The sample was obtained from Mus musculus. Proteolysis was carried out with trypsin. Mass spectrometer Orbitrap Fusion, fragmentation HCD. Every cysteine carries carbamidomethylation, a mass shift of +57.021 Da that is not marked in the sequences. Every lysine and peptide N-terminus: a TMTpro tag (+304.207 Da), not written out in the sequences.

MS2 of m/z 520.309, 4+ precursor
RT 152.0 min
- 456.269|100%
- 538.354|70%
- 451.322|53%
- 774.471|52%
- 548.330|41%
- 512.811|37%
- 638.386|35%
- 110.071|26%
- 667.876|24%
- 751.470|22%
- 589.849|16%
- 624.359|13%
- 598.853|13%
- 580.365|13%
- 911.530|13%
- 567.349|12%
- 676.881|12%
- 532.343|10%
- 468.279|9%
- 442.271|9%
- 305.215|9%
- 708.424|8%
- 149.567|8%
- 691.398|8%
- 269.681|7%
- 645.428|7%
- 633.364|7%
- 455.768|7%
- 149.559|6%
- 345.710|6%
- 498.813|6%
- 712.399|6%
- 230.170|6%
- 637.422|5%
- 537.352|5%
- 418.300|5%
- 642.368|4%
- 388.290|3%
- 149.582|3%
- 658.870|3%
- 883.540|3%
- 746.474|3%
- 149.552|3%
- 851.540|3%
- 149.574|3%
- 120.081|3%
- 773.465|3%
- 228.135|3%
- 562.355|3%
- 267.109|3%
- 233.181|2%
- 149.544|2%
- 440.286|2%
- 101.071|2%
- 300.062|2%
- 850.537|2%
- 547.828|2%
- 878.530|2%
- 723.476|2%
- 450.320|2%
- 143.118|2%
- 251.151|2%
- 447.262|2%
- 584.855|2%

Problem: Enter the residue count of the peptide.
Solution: Residues: 14.

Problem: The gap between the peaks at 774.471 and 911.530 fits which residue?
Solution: The spacing of 137.059 matches histidine (H), whose residue mass is 137.059.

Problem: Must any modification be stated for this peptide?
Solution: None to report.

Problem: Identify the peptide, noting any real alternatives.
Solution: LNLEHIATSSAVSK (confidence 0.99)

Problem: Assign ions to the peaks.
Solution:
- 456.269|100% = b5²⁺
- 538.354|70% = y2
- 451.322|53% = y1
- 774.471|52% = b4
- 548.330|41% = b7²⁺
- 512.811|37% = b6²⁺
- 638.386|35% = ?
- 110.071|26% = imm H
- 667.876|24% = ?
- 751.470|22% = ?
- 589.849|16% = b8-H2O²⁺
- 624.359|13% = ?
- 598.853|13% = b8²⁺
- 580.365|13% = ?
- 911.530|13% = b5
- 567.349|12% = ?
- 676.881|12% = b10-H2O²⁺
- 532.343|10% = b2
- 468.279|9% = ?
- 442.271|9% = ?
- 305.215|9% = cleaved tag
- 708.424|8% = ?
- 149.567|8% = ?
- 691.398|8% = ?
- 269.681|7% = y2²⁺
- 645.428|7% = b3
- 633.364|7% = b9-H2O²⁺
- 455.768|7% = ?
- 149.559|6% = ?
- 345.710|6% = ?
- 498.813|6% = ?
- 712.399|6% = b11-H2O²⁺
- 230.170|6% = ?
- 637.422|5% = y3
- 537.352|5% = ?
- 418.300|5% = b1
- 642.368|4% = b9²⁺
- 388.290|3% = ?
- 149.582|3% = ?
- 658.870|3% = ?
- 883.540|3% = a5
- 746.474|3% = a4
- 149.552|3% = ?
- 851.540|3% = ?
- 149.574|3% = ?
- 120.081|3% = ?
- 773.465|3% = ?
- 228.135|3% = internal-NL
- 562.355|3% = ?
- 267.109|3% = internal-EH
- 233.181|2% = ?
- 149.544|2% = ?
- 440.286|2% = ?
- 101.071|2% = ?
- 300.062|2% = ?
- 850.537|2% = ?
- 547.828|2% = ?
- 878.530|2% = ?
- 723.476|2% = ?
- 450.320|2% = ?
- 143.118|2% = ?
- 251.151|2% = internal-HI
- 447.262|2% = b5-H2O²⁺
- 584.855|2% = ?
Another precursor seems to contribute: YVALVQEK [z=3] - 567.35 b2, 580.37 y2, 638.39 b3, 708.42 y3, 751.47 b4, 850.54 b5